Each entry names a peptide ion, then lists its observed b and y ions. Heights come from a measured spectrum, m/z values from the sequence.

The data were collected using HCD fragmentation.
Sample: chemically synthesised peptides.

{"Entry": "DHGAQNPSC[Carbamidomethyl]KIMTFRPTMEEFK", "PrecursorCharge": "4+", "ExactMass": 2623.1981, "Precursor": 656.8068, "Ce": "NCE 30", "masses": [147.1128,253.0931,294.1812,310.1146,312.1302,360.6566,381.1517,423.2238,441.2073,509.2103,552.2664,581.9400,592.7921,604.7775,606.6298,623.2532,643.3159,667.9913,706.0057,708.8361,734.6678,748.6918,765.3782,772.3709,777.6820,791.3781,807.3380,829.4257,881.4073,909.4410,952.9570,967.3687,1001.4834,1058.5049], "heights": [0.36,1.00,0.64,0.07,0.05,0.02,0.09,0.05,0.05,0.14,0.02,0.05,0.05,0.07,0.07,0.48,0.16,0.27,0.07,0.36,0.05,0.05,0.55,0.16,0.32,0.82,0.05,0.27,0.09,0.32,0.16,0.07,0.27,0.07], "assignment": ["y1","b2","y2","b3","b6(2+)","b7(2+)","b4","y3","y7(2+)","b5","y4","b15(3+)","y9(2+)","b11(2+)","y14(3+)","b6","y10(2+)","y16(3+)","y17(3+)","y11(2+)","b19(3+)","y18(3+)","y12(2+)","y19(3+)","b20(3+)","y20(3+)","b8","y13(2+)","y7","y14(2+)","y15(2+)","b9","y16(2+)","y17(2+)"]}

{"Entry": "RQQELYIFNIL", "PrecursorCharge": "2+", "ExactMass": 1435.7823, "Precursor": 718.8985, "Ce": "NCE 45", "masses": [132.1019,245.1860,285.1670,413.2256,542.2681,655.3522,818.4155,931.4996,1078.5680,1192.6110], "heights": [0.03,0.09,0.08,0.11,0.72,0.68,1.00,0.28,0.07,0.07], "assignment": ["y1","y2","b2","b3","b4","b5","b6","b7","b8","b9"]}

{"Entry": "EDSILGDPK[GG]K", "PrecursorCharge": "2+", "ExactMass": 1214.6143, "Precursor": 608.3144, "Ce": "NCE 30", "masses": [147.1128,245.0768,332.1089,386.2216,389.2507,445.1929,486.3035,558.2770,601.3304,658.3519,771.4359,884.5200,971.5520], "heights": [0.03,0.08,0.19,0.01,0.03,0.09,1.00,0.02,0.06,0.39,0.45,0.06,0.05], "assignment": ["y1","b2","b3","y6(2+)","y2","b4","y3","b5","y4","y5","y6","y7","y8"]}

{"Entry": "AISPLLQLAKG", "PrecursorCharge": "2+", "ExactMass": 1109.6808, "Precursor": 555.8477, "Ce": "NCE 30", "masses": [185.1284,204.1343,272.1605,275.1714,371.7447,388.2554,420.2711,463.7871,516.3140,595.3813,629.3981,723.4399,742.4822,839.5349,926.5670], "heights": [0.68,0.19,0.31,0.08,0.03,0.09,0.80,0.58,0.21,0.04,0.30,0.18,0.22,0.78,1.00], "assignment": ["b2","y2","b3","y3","y7(2+)","y4","y8(2+)","y9(2+)","y5","b6","y6","b7","y7","y8","y9"]}

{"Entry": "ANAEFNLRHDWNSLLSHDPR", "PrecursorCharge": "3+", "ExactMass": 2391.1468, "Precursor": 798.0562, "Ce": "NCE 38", "masses": [175.1190,186.0873,257.1244,272.1717,386.1670,584.7783,611.2896,724.3737,734.8395,778.3555,837.4577,916.4636,924.4897,1038.5327,1053.5225,1168.5494], "heights": [0.16,0.13,0.05,1.00,0.01,0.02,0.03,0.03,0.03,0.03,0.01,0.02,0.02,0.01,0.01,0.04], "assignment": ["y1","b2","b3","y2","b4","b10(2+)","y5","y6","b12(2+)","b13(2+)","y7","b8","y8","y9","b9","b10"]}

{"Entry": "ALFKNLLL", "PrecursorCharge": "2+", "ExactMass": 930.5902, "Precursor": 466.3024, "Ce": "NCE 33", "masses": [132.1019,185.1284,245.1860,332.1969,460.2918,574.3348,600.4079,687.4188,747.4763,800.5029], "heights": [0.53,0.33,0.13,0.07,0.12,0.40,0.09,1.00,0.25,0.12], "assignment": ["y1","b2","y2","b3","b4","b5","y5","b6","y6","b7"]}

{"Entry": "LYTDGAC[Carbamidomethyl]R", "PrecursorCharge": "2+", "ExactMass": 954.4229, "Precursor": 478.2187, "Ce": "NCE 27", "masses": [277.1547,335.1496,340.1451,378.2024,406.1867,421.6767,463.2082,578.2351,679.2828,842.3461], "heights": [0.19,0.01,0.02,0.03,0.02,0.02,0.22,0.19,1.00,0.16], "assignment": ["b2","y2","y6(2+)","b3","y3","y7(2+)","y4","y5","y6","y7"]}

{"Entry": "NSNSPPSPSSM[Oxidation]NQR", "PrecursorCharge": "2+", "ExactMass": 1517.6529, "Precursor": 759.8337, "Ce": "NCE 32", "masses": [175.1190,202.0822,303.1775,316.1252,403.1572,417.2205,418.1900,461.7060,500.2100,510.2324,558.7587,602.2748,651.2879,684.2947,738.3199,835.3727,922.4047,1019.4575,1116.5103,1203.5422], "heights": [0.02,0.19,0.01,0.06,0.13,0.02,0.04,0.02,0.02,0.07,1.00,0.03,0.03,0.02,0.01,0.22,0.05,0.21,0.28,0.05], "assignment": ["y1","b2","y2","b3","b4","y3","y7(2+)","y8(2+)","b5","y9(2+)","y10(2+)","y11(2+)","y5","b7","y6","y7","y8","y9","y10","y11"]}

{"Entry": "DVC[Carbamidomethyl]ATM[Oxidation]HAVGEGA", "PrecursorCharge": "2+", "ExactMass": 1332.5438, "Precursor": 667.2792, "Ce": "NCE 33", "masses": [147.0764,215.1026,276.1190,333.1405,375.1333,416.1598,432.2089,446.1704,451.6784,501.2126,503.2460,547.2181,560.2315,640.3049,787.3403,831.3124,888.3880,902.3495,959.4251,1001.4179,1058.4393,1119.4558,1187.4819], "heights": [1.00,0.56,0.06,0.21,0.42,0.06,0.09,0.06,0.08,0.03,0.05,0.04,0.03,0.23,0.41,0.17,0.17,0.39,0.17,0.28,0.07,0.14,0.05], "assignment": ["y2","b2","y3","y4","b3","b7(2+)","y5","b4","b8(2+)","b9(2+)","y6","b5","y11(2+)","y7","y8","b7","y9","b8","y10","b9","b10","y11","b11"]}

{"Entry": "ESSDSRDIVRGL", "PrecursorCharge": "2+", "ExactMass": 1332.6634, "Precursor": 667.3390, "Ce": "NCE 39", "masses": [132.1019,189.1234,217.0819,345.2245,414.7561,444.2929,458.2722,515.7856,557.3770,559.3016,573.2809,601.7916,602.8177,662.2740,672.4039,777.3010,890.3850,989.4534], "heights": [0.06,0.09,0.07,0.13,0.03,0.22,1.00,0.03,0.31,0.09,0.09,0.17,0.17,0.04,0.28,0.22,0.09,0.06], "assignment": ["y1","y2","b2","y3","y7(2+)","y4","y8(2+)","y9(2+)","y5","y10(2+)","b10(2+)","b11(2+)","y11(2+)","b6","y6","b7","b8","b9"]}

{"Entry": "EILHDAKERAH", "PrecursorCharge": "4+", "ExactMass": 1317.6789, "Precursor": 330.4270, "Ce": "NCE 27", "masses": [156.0768,192.1111,227.1139,237.8014,256.6324,276.1437,320.6799,321.8300,356.1985,359.5247,383.2150,388.5438,397.2194,413.7119,482.2414,512.2576,538.7834,640.3525,711.3896,826.4166], "heights": [0.17,0.01,0.03,0.42,0.06,0.04,0.16,1.00,0.22,0.55,0.06,0.01,0.03,0.46,0.38,0.13,0.04,0.05,0.06,0.07], "assignment": ["y1","y3(2+)","y2","y6(3+)","y4(2+)","y7(3+)","y5(2+)","y8(3+)","y6(2+)","y9(3+)","y3","b10(3+)","y10(3+)","y7(2+)","y8(2+)","y4","y9(2+)","y5","y6","y7"]}

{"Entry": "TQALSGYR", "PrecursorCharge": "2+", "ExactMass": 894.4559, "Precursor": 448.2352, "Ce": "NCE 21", "masses": [175.1190,230.1135,301.1506,395.2037,397.7114,414.2347,482.2358,595.3198,666.3569], "heights": [0.01,0.48,0.20,0.07,0.03,0.04,0.25,0.26,1.00], "assignment": ["y1","b2","b3","y3","y7(2+)","b4","y4","y5","y6"]}